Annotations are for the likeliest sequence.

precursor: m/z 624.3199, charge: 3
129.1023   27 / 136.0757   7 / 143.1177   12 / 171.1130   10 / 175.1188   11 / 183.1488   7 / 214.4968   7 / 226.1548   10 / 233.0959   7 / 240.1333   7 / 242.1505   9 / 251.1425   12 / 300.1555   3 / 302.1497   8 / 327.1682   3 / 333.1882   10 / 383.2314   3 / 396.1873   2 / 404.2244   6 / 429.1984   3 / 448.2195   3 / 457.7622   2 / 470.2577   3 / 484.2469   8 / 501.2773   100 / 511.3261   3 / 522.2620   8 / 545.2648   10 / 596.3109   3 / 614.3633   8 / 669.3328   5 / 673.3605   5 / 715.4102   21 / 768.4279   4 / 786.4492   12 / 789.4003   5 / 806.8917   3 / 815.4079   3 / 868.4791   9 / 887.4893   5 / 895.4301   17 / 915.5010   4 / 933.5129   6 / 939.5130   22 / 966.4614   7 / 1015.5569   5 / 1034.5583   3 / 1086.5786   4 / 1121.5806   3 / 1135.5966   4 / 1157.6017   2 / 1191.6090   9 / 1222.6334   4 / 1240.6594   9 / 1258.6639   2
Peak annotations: y1 (175.1188), y4 (522.2620), y5 (669.3328), y7 (895.4301), y7 2+ (448.2195), y8 (966.4614), y10 (1191.6090), y10 2+ (596.3109), y13 2+ (815.4079), b2 (242.1505), y13-NH3 2+ (806.8917), b7-H2O (887.4893), imm. Y (136.0757)
Best hit: LQQYFPKAPEFPSYR
Posterior probability: 0.99
Formula: C90H127N21O23
Error: -1.9 ppm
Bond coverage: 7 of 14
Protein match: Ubiquitin carboxyl-terminal hydrolase 48 (Usp48, Q3V0C5)
Observed mass: 1869.938 Da
Likely interfering peptide: GLEEKPTIAFATIPAASR, charge 3, m/z 624.68; its peaks: b2 (171.1130), b3 (300.1555), y3 (333.1882), y4 (404.2244), b4 (429.1984), y5 (501.2773), y6 (614.3633), y7 (715.4102), y8 (786.4492), b8 (868.4791), y9 (933.5129), b9 (939.5130), b10 (1086.5786), b12 (1258.6639)

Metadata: Sample origin: Mus musculus. The sample: material: nuclear extract; extract: GFP-trap immunoprecipitate. The protein sample was treated with trypsin for digestion. Peptides were fragmented with HCD and the spectra were recorded on Q Exactive HF-X.